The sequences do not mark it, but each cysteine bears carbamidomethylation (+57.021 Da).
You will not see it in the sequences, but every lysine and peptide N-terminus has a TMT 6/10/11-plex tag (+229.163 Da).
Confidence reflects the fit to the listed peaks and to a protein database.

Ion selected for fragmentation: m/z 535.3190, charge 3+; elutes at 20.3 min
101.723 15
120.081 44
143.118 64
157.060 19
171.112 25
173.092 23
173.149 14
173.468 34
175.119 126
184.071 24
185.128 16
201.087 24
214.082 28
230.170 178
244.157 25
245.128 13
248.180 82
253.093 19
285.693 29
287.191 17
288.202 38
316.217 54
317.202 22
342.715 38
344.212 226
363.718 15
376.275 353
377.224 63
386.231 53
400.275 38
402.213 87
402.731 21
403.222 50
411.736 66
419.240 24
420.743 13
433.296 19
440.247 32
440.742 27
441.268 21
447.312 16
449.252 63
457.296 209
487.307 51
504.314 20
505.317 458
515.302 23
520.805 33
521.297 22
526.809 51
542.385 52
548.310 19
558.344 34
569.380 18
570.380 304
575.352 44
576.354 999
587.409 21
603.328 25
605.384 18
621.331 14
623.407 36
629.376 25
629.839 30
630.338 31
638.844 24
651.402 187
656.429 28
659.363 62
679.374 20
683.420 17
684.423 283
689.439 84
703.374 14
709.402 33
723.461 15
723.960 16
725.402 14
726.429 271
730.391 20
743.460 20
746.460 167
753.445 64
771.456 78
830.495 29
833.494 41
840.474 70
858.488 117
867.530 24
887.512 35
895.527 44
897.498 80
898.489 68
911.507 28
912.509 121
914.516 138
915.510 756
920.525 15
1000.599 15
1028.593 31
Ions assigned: 376.28 is y1 | 505.32 is y2 | 576.35 is y3 | 689.44 is y4 | 746.46 is y5 | 833.49 is y6 | 920.53 is y7 | 287.19 is b1 | 400.28 is b2 | 457.30 is b3 | 570.38 is b4 | 684.42 is b5 | 771.46 is b6 | 858.49 is b7 | 915.51 is b8 | 1028.59 is b9 | 487.31 is y2-H2O | 244.16 is y2-H2O(2+) | 558.34 is y3-H2O | 753.45 is b6-H2O | 840.47 is b7-H2O | 897.50 is b8-H2O | 898.49 is b8-NH3 | 542.39 is a4 | 656.43 is a5 | 743.46 is a6 | 830.50 is a7 | 887.51 is a8 | 1000.60 is a9 | 143.12 is internal LG-CO | 171.11 is internal LG | 173.09 is internal AE-CO | 185.13 is internal IA | 201.09 is internal AE | 230.17 is intact tag
Candidates, best first:
* GLGLNSSGIAEK (firm, 99%)
Modifications: only the fixed ones | Theoretical neutral mass: 1602.9347 Da | Precursor mass error: +0.3 ppm | Cleavages seen: 11 of 11 | Protein match: RuvB-like helicase (CTHT_0006820, G0RYI5) | Protein positions: 24-35 | Species: Chaetomium thermophilum | Neutral mass: 1602.935 Da | Residues the ladder does not order: none

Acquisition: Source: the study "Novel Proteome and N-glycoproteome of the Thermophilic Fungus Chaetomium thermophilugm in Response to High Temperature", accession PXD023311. The sample was sourced from Thermochaetoides thermophila. Sample details: strain: CGMCC 3.17990; material: mycelium; medium: CCM medium; time: 3 days growth; temperature: 30, 50 and 55 °C mixed in one TMT set; fraction: 9. Proteins were proteolysed with trypsin. Spectra from Q Exactive Plus, fragmentation method HCD.